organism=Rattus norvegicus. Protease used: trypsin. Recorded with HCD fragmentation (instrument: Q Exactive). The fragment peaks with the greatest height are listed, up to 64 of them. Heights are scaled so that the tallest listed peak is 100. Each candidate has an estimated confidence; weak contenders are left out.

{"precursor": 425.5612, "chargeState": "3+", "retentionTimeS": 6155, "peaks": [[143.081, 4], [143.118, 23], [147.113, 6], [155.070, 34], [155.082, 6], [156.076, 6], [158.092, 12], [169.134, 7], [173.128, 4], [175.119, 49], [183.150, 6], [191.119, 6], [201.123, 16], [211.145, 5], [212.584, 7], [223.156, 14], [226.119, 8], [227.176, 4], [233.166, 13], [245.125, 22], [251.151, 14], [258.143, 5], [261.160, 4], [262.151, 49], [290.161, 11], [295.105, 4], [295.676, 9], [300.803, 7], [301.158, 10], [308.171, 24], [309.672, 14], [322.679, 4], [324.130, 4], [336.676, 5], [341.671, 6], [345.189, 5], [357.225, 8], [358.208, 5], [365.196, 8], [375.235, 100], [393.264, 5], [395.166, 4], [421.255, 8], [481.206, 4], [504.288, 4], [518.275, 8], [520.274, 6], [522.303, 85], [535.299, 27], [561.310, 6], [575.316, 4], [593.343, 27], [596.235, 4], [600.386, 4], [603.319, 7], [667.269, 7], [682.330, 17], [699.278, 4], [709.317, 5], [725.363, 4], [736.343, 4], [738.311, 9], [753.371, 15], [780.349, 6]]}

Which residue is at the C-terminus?
The residue is arginine (R).

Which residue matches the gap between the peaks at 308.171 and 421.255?
gap=113.084; residue=leucine or isoleucine (L/I); residue mass=113.084

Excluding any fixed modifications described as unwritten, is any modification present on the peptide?
Yes, the peptide has oxidation on M6.

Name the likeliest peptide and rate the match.
GLHLNM(+15.99)AFISR - 0.99

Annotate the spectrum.
175.119 is y1 | 262.151 is y2 | 375.235 is y3 | 522.303 is y4 | 593.343 is y5 | 308.171 is b3 | 421.255 is b4 | 535.299 is b5 | 682.330 is b6 | 341.671 is b6++ | 753.371 is b7 | 158.092 is y1-NH3 | 245.125 is y2-NH3 | 357.225 is y3-H2O | 358.208 is y3-NH3 | 504.288 is y4-H2O | 290.161 is b3-H2O | 518.275 is b5-NH3 | 736.343 is b7-NH3 | 143.118 is a2 | 173.128 is internal-IS-CO | 201.123 is internal-IS | 223.156 is internal-LH-CO | 233.166 is internal-FI-CO | 251.151 is internal-LH | 261.160 is internal-FI | 365.196 is internal-HLN

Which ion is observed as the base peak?
m/z 375.235: y3, the last 3 residues (ISR), charge 1+.